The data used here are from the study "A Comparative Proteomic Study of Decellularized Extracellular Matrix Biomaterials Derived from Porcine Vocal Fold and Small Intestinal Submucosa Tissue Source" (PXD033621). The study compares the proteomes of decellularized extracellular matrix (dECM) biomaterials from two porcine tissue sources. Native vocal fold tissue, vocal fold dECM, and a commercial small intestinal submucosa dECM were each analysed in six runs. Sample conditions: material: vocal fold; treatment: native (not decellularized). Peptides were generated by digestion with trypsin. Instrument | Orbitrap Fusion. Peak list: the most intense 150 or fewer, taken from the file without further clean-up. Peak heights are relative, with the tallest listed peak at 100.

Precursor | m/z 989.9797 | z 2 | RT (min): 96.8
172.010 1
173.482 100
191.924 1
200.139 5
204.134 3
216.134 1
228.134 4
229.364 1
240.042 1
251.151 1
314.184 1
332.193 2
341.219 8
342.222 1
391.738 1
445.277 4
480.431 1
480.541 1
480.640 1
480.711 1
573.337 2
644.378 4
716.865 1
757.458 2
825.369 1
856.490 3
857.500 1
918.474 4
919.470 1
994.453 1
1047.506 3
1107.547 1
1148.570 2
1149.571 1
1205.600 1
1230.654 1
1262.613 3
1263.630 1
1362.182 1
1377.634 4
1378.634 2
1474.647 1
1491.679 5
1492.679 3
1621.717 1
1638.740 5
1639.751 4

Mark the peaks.
  204.134 y2 +GK
  332.193 y3 +Q
  445.277 y4 +L
  573.337 y5 +Q
  644.378 y6 +A
  757.458 y7 +L
  918.474 y8 +C[Carboxymethyl]
  1047.506 y9 +E
  1148.570 y10 +T
  1262.613 y11 +N
  1377.634 y12 +D
  1491.679 y13 +N
  1638.740 y14 +F
  228.134 b2 +NL
  341.219 b3 +L
  314.184 y3-H2O
  1474.647 y13-NH3
  1621.717 y14-NH3
  200.139 a2
  342.222 b3 M+1
  919.470 y8 M+1
  1149.571 y10 M+1
  1378.634 y12 M+1
  1492.679 y13 M+1
  1639.751 y14 M+1

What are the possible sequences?
NLLFNDNTEC[Carboxymethyl]LAQLQGK, probability 99%

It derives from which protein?
Lactotransferrin (A0A8D1HC73), residues 653 to 669 (other genes whose proteins hold it: 4).

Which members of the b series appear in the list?
b2 and b3.

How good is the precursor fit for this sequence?
Error -0.9 ppm vs. calculated m/z 989.9806.